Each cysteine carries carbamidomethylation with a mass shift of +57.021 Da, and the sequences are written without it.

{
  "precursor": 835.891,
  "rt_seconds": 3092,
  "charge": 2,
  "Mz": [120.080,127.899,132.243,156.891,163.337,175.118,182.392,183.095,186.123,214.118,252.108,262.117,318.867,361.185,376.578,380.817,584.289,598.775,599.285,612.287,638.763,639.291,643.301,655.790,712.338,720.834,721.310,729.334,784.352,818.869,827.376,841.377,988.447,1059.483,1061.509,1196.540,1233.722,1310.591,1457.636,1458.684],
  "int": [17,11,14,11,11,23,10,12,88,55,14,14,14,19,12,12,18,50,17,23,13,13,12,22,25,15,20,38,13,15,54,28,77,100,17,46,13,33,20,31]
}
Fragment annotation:
120.080	imm. F
175.118	y1
186.123	a2
214.118	b2
252.108	int(NH)
262.117	int(FN)
361.185	b3
584.289	a5
598.775	y9++
612.287	b5
655.790	y10++
712.338	y5
729.334	y11++
827.376	parent-NH3++
841.377	y6
988.447	y7
1059.483	y8
1196.540	y9
1310.591	y10
Suggested sequence: NVFNHAFEFFNER
Probability correct: 99%
Modifications: none
Chemical formula: C78H103N21O21
Theoretical neutral mass: 1669.7637 Da
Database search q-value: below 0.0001
Protein: Ubiquitin carboxyl-terminal hydrolase 47 (CELE_T05H10.1, Q22240)
Residues: 568-580
Species: Caenorhabditis elegans
Stretches of unproven order: N1-V2, F9-E12

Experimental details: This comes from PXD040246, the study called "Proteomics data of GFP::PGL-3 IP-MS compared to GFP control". Organism(s): Caenorhabditis elegans. Recorded for this sample: material: embryos; treatment: heat stress (26 °C); extract: GFP-Trap immunoprecipitation. Proteolysis was carried out with trypsin. The fragmentation method was HCD, and the measurements were made on Orbitrap Exploris 480.